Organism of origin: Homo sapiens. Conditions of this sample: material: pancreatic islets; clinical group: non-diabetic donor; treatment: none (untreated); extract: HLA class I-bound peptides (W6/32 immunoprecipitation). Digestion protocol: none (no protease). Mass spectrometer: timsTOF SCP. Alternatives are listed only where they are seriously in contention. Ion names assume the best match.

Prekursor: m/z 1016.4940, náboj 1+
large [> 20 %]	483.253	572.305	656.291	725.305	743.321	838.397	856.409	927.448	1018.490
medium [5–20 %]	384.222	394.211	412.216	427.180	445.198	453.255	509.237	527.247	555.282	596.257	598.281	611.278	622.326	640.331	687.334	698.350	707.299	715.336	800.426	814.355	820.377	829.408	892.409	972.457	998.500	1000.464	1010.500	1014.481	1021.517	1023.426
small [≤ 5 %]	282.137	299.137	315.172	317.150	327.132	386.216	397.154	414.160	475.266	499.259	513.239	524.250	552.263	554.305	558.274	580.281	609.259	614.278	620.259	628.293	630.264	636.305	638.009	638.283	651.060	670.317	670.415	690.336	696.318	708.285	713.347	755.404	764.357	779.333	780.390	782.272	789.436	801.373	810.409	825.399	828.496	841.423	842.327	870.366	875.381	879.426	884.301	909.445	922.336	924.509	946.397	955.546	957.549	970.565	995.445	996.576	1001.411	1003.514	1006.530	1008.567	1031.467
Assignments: b8 at 856.409, y6 at 572.305, b8-H2O at 838.397, b7 at 743.321, b9 at 927.448, b7-H2O at 725.305, int. PNSIA at 483.253, b6 at 656.291, y7 at 687.334, parent-H2O at 998.500, b4 at 445.198, y6-NH3 at 555.282, int. PNSI at 412.216, y8 at 800.426, a7 at 715.336, a6 at 628.293, b9-H2O at 909.445, y6-H2O at 554.305, y7-NH3 at 670.317, int. PNS at 299.137, int. DPN at 327.132, int. DPNS at 414.160, b6-H2O at 638.283, int. NSI at 315.172
Top candidate: SEIDPNSIAA (0.99)
Elemental formula: C42H69N11O18
Monoisotopic mass: 1015.4822 Da
Bond coverage: 7 of 9
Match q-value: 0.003
From protein: E3 ubiquitin-protein ligase PDZRN3 (PDZRN3, Q9UPQ7)
Residues: 450-459
Residues the ladder does not order: S1-E2, P5-N6